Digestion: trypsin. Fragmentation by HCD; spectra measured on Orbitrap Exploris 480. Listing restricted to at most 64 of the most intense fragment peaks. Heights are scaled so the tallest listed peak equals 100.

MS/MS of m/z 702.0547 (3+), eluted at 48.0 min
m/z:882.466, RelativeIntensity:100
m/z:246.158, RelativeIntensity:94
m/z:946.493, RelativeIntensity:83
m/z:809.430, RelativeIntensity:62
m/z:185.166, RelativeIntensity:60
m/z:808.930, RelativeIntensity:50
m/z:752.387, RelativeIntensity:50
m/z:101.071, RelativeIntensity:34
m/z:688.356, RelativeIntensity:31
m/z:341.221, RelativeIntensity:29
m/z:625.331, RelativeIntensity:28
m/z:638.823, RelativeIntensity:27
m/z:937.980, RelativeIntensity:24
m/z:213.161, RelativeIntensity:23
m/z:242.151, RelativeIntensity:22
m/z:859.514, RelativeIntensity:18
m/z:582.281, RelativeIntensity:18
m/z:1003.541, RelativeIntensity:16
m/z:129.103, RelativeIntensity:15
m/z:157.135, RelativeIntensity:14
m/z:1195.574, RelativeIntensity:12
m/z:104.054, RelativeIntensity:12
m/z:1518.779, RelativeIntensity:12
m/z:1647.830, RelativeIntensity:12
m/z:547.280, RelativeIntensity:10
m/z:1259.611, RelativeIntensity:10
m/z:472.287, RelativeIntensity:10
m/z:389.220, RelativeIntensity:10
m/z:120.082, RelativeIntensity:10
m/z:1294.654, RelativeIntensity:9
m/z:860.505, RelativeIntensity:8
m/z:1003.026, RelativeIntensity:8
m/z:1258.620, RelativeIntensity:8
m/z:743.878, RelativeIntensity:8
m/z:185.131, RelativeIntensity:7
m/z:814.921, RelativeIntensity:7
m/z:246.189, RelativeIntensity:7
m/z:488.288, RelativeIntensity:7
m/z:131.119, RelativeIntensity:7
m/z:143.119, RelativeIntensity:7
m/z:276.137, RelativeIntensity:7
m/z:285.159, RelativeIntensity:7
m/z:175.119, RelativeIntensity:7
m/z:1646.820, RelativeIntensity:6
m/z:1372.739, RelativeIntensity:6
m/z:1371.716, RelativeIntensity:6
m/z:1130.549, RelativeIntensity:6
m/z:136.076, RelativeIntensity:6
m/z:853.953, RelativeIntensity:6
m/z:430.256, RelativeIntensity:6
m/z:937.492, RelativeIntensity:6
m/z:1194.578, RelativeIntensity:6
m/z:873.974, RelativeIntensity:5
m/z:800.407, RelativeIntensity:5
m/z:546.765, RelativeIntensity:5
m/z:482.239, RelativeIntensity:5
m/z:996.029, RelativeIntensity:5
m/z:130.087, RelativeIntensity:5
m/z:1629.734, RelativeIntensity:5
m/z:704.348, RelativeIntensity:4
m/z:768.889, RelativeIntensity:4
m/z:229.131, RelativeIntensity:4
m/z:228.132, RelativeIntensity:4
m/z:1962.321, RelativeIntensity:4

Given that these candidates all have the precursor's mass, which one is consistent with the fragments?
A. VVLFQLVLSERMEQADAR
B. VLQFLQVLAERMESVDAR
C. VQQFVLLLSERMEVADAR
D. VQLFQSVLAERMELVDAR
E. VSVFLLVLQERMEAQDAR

Candidate B, VLQFLQVLAERMESVDAR. For the b and y ions, the match counts are 3 for A, 16 for B, 6 for C, 8 for D and 3 for E.

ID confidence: good, 90%
Fragment ions:
175.12 y1
246.16 y2
547.28 y5
482.24 y8 2+
546.77 y9 2+
582.28 y10 2+
638.82 y11 2+
688.36 y12 2+
752.39 y13 2+
808.93 y14 2+
882.47 y15 2+
946.49 y16 2+
1003.03 y17 2+
213.16 b2
341.22 b3
488.29 b4
229.13 y2-NH3
1258.62 y11-H2O
1259.61 y11-NH3
743.88 y13-NH3 2+
800.41 y14-NH3 2+
937.49 y16-H2O 2+
937.98 y16-NH3 2+
185.17 a2
157.14 int(LA-CO)
185.13 int(LA)
242.15 int(LQ)
276.14 int(QF)
389.22 int(LQF)
101.07 Imm-Q
104.05 Imm-M
120.08 Imm-F
809.43 y14 2+ isotope